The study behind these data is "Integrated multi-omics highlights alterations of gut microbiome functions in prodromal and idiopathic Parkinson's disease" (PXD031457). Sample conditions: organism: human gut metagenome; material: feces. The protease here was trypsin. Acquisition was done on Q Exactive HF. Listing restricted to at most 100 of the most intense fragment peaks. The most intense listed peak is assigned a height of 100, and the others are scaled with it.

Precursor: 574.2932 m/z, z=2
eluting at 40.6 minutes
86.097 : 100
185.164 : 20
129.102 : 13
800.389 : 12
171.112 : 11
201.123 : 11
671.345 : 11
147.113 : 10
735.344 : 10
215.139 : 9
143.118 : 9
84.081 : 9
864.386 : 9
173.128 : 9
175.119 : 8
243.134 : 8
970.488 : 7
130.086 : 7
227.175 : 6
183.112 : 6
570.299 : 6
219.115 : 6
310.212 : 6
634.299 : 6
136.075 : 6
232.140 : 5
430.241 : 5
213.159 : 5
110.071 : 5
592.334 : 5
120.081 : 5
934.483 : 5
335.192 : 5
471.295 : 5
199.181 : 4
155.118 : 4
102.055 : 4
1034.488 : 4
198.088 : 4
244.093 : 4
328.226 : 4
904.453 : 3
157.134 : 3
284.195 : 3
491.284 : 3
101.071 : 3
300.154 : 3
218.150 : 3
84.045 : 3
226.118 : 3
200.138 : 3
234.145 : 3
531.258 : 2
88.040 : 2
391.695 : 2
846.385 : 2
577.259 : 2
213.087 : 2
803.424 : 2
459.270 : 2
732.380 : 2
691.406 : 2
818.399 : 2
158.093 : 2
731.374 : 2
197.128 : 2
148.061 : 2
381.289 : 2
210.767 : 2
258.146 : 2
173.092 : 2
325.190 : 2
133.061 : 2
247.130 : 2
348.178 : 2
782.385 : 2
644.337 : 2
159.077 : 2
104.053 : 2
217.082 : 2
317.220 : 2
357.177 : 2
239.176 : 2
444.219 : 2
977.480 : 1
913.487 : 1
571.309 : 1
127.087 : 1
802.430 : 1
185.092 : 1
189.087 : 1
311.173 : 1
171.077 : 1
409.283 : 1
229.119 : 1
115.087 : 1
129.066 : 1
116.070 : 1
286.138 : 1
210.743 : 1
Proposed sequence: IGIETGM(ox)GPTR (confidence 0.99)
Mods: oxidation on M7
Elemental formula: C47H82N14O17S
Intensity explained: 43%
Backbone bonds with an ion: 8 of 10
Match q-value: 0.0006
Measured neutral mass: 1146.572 Da
Marked peaks: 84.045 -> imm. E-18; 86.097 -> imm. L/I; 102.055 -> imm. E; 104.053 -> imm. M; 143.118 -> a2; 158.093 -> y1-17; 171.112 -> b2; 175.119 -> y1; 284.195 -> b3; 300.154 -> int. GIE; 430.241 -> y4; 570.299 -> y6-64; 571.309 -> b6; 634.299 -> y6; 671.345 -> y7-64; 735.344 -> y7; 800.389 -> y8-64; 846.385 -> y8-18; 864.386 -> y8; 977.480 -> y9; 1034.488 -> y10